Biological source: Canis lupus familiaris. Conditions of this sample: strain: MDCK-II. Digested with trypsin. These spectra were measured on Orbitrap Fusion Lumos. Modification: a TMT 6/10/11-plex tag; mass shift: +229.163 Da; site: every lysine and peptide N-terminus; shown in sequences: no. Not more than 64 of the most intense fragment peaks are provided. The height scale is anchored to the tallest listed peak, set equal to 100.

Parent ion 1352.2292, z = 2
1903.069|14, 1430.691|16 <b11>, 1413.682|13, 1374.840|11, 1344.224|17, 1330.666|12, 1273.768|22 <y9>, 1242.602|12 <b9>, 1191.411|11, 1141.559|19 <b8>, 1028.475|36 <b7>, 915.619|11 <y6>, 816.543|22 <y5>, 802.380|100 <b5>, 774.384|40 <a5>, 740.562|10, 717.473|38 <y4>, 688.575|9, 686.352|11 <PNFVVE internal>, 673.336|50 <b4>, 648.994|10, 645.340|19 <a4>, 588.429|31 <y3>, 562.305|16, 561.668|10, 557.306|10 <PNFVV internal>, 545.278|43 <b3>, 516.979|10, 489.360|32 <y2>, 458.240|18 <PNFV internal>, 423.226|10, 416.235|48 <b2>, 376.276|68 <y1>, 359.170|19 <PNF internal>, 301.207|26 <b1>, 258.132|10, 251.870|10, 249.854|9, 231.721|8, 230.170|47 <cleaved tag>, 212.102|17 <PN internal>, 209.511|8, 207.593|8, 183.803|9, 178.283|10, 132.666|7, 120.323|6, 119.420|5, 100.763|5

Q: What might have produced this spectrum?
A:
1. ADEQEPELTSTPNFVVEVIK (0.99)

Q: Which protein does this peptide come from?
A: Complement component 1 Q subcomponent-binding protein, mitochondrial (C1QBP, A0A8I3MHG7), residues 314 to 333 (shared; other genes: 1).

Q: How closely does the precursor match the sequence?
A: The mass error is +0.7 ppm, as the calculated m/z is 1352.2283.